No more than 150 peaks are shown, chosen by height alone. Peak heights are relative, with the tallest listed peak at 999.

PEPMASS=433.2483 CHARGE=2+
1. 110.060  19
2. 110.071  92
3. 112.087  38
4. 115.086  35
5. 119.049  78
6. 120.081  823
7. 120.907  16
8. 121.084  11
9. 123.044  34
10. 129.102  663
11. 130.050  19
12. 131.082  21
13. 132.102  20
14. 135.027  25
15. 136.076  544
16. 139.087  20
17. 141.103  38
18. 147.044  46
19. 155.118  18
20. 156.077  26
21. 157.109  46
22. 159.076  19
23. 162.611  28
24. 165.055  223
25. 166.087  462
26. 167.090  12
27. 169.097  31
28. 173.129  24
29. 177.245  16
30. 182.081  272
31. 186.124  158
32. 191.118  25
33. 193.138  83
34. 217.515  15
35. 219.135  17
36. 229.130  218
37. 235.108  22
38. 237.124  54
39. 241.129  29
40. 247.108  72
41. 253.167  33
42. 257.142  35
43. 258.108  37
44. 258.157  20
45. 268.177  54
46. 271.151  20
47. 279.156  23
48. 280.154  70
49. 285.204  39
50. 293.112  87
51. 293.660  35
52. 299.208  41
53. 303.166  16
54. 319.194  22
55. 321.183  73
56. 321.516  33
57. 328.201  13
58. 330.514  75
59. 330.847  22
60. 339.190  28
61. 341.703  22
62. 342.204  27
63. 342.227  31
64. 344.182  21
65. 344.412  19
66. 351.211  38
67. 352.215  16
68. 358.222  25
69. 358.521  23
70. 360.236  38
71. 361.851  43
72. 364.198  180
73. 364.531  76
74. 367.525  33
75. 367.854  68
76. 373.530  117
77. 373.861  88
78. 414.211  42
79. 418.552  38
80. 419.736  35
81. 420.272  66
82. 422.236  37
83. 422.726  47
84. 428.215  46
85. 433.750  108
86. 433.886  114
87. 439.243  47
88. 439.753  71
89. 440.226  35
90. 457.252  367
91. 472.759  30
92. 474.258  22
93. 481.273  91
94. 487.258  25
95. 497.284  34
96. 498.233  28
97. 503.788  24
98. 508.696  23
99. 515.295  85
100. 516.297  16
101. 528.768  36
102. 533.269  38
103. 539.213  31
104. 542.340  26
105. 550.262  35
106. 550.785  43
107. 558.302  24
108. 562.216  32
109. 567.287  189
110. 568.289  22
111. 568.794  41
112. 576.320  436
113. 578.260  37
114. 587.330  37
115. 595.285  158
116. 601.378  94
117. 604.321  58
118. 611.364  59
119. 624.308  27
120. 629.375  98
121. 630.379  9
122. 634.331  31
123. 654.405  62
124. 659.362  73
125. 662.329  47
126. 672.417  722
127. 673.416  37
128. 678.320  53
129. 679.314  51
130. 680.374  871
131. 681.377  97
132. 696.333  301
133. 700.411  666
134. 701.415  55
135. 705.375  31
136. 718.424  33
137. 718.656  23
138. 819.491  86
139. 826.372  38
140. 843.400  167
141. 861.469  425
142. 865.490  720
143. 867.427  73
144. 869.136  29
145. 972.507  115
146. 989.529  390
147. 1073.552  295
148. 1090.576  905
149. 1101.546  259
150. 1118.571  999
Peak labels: 680.37 [y6+]; 120.08 [F immonium]; 672.42 [a7+]; 865.49 [prec+]; 700.41 [b7+]; 166.09 [y1+]; 567.29 [y5+]; 186.12 [b2+]; 629.38 [b6+]; 681.38 [y6+ isotope]; 601.38 [a6+]; 611.36 [b6-H2O+]; 701.42 [b7+ isotope]; 237.12 [y2+]; 299.21 [b3+]; 112.09 [R-NH3 immonium]; 673.42 [a7+ isotope]; 550.26 [y5-NH3+]; 169.10 [b2-NH3+]; 542.34 [b5+]; 341.70 [b7-H2O++]; 568.29 [y5+ isotope]; 167.09 [y1+ isotope]; 121.08 [F immonium isotope]; 630.38 [b6+ isotope]
Candidates:
#1 GKIRSSAF: 0.95
Chemical formula: C38H64N12O11
Monoisotopic mass: 864.4818 Da
Cleavages seen: 5 of 7
Protein's organism: Homo sapiens
Stretches of unproven order: G1-K2, R4-S5
Looks chimeric with: RKGDFTRQEY (3+, m/z 433.89): 182.08 [y1+]; 285.20 [b2+]; 342.23 [b3+]; 457.25 [b4+]; 595.29 [y4+]; 604.32 [b5+]; 696.33 [y5+]; 843.40 [y6+]; 861.47 [b7+]; 989.53 [b8+]; 1118.57 [b9+]

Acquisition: The sample was sourced from Homo sapiens. Was there a digestion step? No, the peptides were measured without protease treatment. Recorded on Orbitrap Ascend.